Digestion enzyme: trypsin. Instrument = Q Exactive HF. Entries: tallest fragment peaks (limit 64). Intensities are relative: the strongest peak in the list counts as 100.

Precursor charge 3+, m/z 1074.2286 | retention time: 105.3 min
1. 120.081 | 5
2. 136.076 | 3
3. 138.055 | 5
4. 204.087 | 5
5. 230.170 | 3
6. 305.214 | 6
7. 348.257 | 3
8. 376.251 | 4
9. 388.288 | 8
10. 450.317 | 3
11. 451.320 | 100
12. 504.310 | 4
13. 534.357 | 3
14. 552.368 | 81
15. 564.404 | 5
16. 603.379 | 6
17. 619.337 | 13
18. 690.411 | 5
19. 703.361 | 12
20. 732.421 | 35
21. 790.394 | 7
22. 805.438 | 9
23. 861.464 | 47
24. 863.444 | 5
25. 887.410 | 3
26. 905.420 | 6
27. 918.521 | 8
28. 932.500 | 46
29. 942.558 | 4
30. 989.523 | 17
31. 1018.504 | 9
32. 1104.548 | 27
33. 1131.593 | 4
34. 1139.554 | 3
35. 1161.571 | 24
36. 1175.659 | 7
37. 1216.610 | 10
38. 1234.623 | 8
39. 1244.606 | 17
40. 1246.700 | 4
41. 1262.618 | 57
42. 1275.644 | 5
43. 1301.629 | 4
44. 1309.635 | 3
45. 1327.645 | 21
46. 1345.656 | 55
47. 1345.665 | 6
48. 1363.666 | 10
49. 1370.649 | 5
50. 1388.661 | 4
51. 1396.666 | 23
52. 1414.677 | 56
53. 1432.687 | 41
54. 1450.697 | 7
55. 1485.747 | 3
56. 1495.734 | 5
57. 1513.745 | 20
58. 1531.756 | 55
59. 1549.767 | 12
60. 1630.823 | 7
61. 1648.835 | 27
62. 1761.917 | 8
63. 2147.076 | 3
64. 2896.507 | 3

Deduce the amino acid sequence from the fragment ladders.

Precursor at m/z 1074.2286 and 3+, hence neutral mass 3219.664 Da.

y ladder from the C-terminus, baseline water + proton = 19.018:
y1 451.320: +432.302 = K(+304.21)
y2 552.368: +101.048 = T
y3 703.361: +150.993 = C(+47.98)
y4 790.394: +87.033 = S
y5 905.420: +115.026 = D
y6 1018.504: +113.084 = L/I
y7 1131.593: +113.089 = L/I
y9 1275.644: +144.051 = a gap (could be G + S, in either order)
MH+ exceeds the last y ion by 1945.03, corresponding to a gap (residues unknown)

b ions, from the N-terminus, starting at a proton (1.007):
b1 376.251: +375.244 = A with the terminal +304.21
b2 504.310: +128.059 = Q
b3 619.337: +115.027 = D
b4 732.421: +113.084 = L/I
b5 861.464: +129.043 = E
b6 932.500: +71.036 = A
b7 989.523: +57.023 = G
b8 1104.548: +115.025 = D
b9 1161.571: +57.023 = G
b10 1262.618: +101.047 = T
b11 1363.666: +101.048 = T
b12 1450.697: +87.031 = S
b13 1549.767: +99.070 = V
b14 1648.835: +99.068 = V
b15 1761.917: +113.082 = L/I

Across the two ladders, b 1761.917 to the complement of y 1275.644: 184.12 = a gap (could be A + L/I, in either order)

So far the sequence reads (+304.21)-AQDLEAGDGTTSVVL[184.12][144.051]LLDSC(+47.98)TK(+304.21), with masses in place of the unread parts. I and L are not distinguished.

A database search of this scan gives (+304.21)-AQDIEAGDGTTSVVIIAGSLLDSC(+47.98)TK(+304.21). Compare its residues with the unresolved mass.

IA weighs 184.121, for the gap of 184.12.
GS weighs 144.053, for the gap of 144.051.
Its calculated mass is 3219.668 Da, and the precursor gives 3219.664.

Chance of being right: 0.90
Peak assignments: 451.320 y1, 552.368 y2, 1262.618 b10, 1345.656 b11-H2O, 1531.756 b13-H2O, 861.464 b5, 932.500 b6, 1432.687 b12-H2O, 732.421 b4, 1104.548 b8, 1648.835 b14, 1161.571 b9, 989.523 b7, 1244.606 b10-H2O, 619.337 b3, 1549.767 b13, 703.361 y3, 1363.666 b11, 1018.504 y6, 1234.623 a10, 1761.917 b15, 1450.697 b12, 1630.823 b14-H2O, 790.394 y4, 305.214 tag ion, 905.420 y5, 1275.644 y9, 1131.593 y7, 504.310 b2, 376.251 b1, 348.257 a1, 534.357 y2-H2O, 887.410 y5-H2O